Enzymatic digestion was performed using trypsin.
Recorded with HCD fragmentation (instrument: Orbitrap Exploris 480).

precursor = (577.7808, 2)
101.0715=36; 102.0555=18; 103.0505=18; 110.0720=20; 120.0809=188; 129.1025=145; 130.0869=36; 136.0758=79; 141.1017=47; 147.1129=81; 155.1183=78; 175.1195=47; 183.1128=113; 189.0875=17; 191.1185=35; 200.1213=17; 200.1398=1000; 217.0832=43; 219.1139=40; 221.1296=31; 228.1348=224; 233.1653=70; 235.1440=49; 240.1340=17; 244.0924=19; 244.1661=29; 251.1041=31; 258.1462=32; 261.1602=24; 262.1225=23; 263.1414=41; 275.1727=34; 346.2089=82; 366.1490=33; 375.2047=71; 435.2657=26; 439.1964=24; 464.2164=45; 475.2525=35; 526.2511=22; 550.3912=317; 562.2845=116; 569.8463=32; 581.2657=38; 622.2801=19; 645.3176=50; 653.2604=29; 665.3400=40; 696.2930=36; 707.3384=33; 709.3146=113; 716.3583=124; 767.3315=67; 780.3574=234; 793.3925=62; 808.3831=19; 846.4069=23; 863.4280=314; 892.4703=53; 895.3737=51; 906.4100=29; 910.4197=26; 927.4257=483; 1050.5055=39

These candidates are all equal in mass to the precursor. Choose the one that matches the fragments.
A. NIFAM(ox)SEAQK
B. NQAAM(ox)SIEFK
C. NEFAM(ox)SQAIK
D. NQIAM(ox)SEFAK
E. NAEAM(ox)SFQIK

The answer is NIFAM(ox)SEAQK, option A. For the b and y ions, the match counts are 11 for A, 1 for B, 3 for C, 1 for D and 2 for E.

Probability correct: 99%
Explained peaks:
immonium Q	101.0715
immonium E	102.0555
immonium F	120.0809
y1-H2O	129.1025
y1-NH3	130.0869
y1	147.1129
int SE-CO	189.0875
int FA-CO	191.1185
a2	200.1398
int SE	217.0832
int FA	219.1139
b2	228.1348
int IF-CO	233.1653
y2-NH3	258.1462
int IF	261.1602
y2	275.1727
y3	346.2089
int FAM(ox)	366.1490
b3	375.2047
y8^2	464.2164
y4	475.2525
y5	562.2845
y6-CH4SO	645.3176
y6	709.3146
y7-CH4SO	716.3583
y7	780.3574
y8-CH4SO	863.4280
y8	927.4257